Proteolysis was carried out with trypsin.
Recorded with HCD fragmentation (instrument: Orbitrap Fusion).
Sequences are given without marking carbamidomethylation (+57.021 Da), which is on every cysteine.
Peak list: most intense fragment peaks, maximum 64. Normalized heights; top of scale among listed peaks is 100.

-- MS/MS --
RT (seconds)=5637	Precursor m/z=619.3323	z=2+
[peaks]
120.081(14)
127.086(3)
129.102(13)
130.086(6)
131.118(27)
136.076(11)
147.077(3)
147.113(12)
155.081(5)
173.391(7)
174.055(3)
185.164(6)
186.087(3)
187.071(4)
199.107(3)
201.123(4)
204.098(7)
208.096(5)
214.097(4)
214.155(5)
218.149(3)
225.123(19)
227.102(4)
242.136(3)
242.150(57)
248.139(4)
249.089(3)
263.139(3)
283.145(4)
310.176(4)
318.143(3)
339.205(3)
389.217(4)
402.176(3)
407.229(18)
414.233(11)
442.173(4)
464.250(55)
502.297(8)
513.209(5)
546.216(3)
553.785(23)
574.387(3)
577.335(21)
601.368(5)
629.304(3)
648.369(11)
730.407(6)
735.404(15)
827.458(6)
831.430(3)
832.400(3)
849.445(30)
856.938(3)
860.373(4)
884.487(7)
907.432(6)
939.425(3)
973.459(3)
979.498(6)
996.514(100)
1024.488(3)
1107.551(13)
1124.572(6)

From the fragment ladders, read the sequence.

For precursor m/z 619.3323 and charge 2+: neutral mass 1236.650 Da.

y series, read from the C-terminus, beginning at water plus a proton (19.018):
y1 147.113: +128.095 = K
y2 310.176: +163.063 = Y
y3 407.229: +97.053 = P
y4 464.250: +57.021 = G
y5 577.335: +113.085 = L/I
y6 648.369: +71.034 = A
y7 735.404: +87.035 = S
y8 849.445: +114.041 = N
y9 996.514: +147.069 = F
y10 1124.572: +128.058 = Q
Delta (MH+ - last y): 113.09 = L/I

Here is the b series, read from the N-terminus and starting from a proton (1.007):
b2 242.150: +241.143 = a gap (could be L/I + Q, in either order)
b3 389.217: +147.067 = F
b? 831.430: +442.213 = a gap (residues unknown)
Step from the last b ion to MH+ less water: 388.22 = a gap (residues unknown)

The peptide matched here is IQFNSAIGPYK; its mass is calculated as 1236.650 Da. Note that the steps do not separate L from I.

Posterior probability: 0.99
Marked peaks:
- 147.11: y1+
- 310.18: y2+
- 407.23: y3+
- 464.25: y4+
- 577.34: y5+
- 648.37: y6+
- 735.40: y7+
- 849.45: y8+
- 996.51: y9+
- 1124.57: y10+
- 242.15: b2+
- 389.22: b3+
- 831.43: b8+
- 129.10: y1-H2O+
- 130.09: y1-NH3+
- 1107.55: y10-NH3+
- 553.79: y10-H2O++
- 225.12: b2-NH3+
- 214.16: a2+
- 127.09: int. GP-CO
- 155.08: int. GP
- 318.14: int. GPY
- 339.21: int. AIGP
- 120.08: Imm-F
- 136.08: Imm-Y